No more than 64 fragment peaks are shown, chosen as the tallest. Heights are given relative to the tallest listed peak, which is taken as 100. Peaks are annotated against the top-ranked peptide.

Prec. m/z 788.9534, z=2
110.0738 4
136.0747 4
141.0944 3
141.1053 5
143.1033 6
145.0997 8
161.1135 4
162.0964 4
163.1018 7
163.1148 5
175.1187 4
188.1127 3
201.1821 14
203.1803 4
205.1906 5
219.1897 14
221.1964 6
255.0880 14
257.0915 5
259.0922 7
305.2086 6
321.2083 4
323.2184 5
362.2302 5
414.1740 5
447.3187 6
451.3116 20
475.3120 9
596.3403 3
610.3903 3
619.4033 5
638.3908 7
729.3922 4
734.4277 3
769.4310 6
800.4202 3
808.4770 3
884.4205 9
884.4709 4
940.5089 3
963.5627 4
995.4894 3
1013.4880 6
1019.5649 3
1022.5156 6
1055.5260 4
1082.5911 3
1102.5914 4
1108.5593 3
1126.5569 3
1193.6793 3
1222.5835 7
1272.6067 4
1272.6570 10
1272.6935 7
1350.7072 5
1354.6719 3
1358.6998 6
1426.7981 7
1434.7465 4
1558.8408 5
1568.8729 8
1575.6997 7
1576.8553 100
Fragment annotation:
- 451.3116: y1
- 808.4770: y4
- 1102.5914: y6
- 362.2302: b1
- 475.3120: b2
- 638.3908: b3
- 769.4310: b4
- 1013.4880: b6
- 1126.5569: b7
- 995.4894: b6-H2O
- 1108.5593: b7-H2O
- 447.3187: a2
- 610.3903: a3
- 136.0747: imm(Y)
Top hit: [iTRAQ8plex]-GIYMDEIK[iTRAQ8plex]
Match probability: 0.95
Modified residues: an iTRAQ 8-plex tag on the N-terminus and an iTRAQ 8-plex tag on K8; Molecular formula: C57[13C]14H117N15[15N]2O20S; Intensity explained: 18%; Bond coverage: 6 of 7; Residues whose order the peaks leave open: D5-E6

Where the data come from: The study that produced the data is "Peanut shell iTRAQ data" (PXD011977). The sample derives from Arachis hypogaea. Recorded for this sample: run type: fraction series; material: shell; extract: high-pH reversed-phase peptide fraction; itraq channels: mixed treatment conditions. The digest was prepared with trypsin. Note that the instrument was TripleTOF 5600.